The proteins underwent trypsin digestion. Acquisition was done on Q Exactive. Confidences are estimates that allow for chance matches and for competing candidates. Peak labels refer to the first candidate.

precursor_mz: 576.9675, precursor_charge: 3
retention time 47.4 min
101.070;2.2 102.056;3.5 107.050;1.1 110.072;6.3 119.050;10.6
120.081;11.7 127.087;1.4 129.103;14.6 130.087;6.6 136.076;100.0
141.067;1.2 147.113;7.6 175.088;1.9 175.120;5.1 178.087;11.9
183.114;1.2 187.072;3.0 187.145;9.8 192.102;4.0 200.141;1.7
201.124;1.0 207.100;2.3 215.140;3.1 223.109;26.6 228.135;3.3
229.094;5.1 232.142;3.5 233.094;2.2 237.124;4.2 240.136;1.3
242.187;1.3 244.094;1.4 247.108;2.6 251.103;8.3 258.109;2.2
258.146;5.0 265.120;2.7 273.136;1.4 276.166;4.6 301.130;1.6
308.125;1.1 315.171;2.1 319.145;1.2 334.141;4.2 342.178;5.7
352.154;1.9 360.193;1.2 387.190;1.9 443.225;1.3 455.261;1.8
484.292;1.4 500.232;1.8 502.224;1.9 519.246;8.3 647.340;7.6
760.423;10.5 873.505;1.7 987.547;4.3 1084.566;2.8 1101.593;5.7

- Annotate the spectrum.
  {"147.113": "y1 +K", "519.246": "y4 +NEE", "647.340": "y5 +K", "760.423": "y6 +L", "873.505": "y7 +I", "987.547": "y8 +N", "1101.593": "y9 +N", "251.103": "b2 +YS", "129.103": "y1-H2O", "130.087": "y1-NH3", "258.146": "y2-H2O", "387.190": "y3-H2O", "315.171": "y5-H2O^2", "1084.566": "y9-NH3", "233.094": "b2-H2O", "223.109": "a2", "187.145": "internal-TL-CO", "200.141": "internal-LN-CO", "215.140": "internal-TL", "228.135": "internal-LN", "229.094": "internal-NN", "237.124": "internal-YT-CO", "242.187": "internal-LK", "244.094": "internal-NE", "247.108": "internal-YT-H2O", "265.120": "internal-YT", "334.141": "internal-SYT-H2O", "342.178": "internal-LNN", "352.154": "internal-SYT", "443.225": "internal-TLNN", "455.261": "internal-LNNI", "102.056": "Imm-E", "136.076": "Imm-Y"}

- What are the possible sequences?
  YSYTLNNILKNEEK
Probability: 98%

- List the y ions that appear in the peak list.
  y1, y4, y5, y6, y7, y8 and y9.

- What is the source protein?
  Lipoprotein (HMPREF9195_00144, A0AA87TG13, Treponema medium), residues 113 to 126.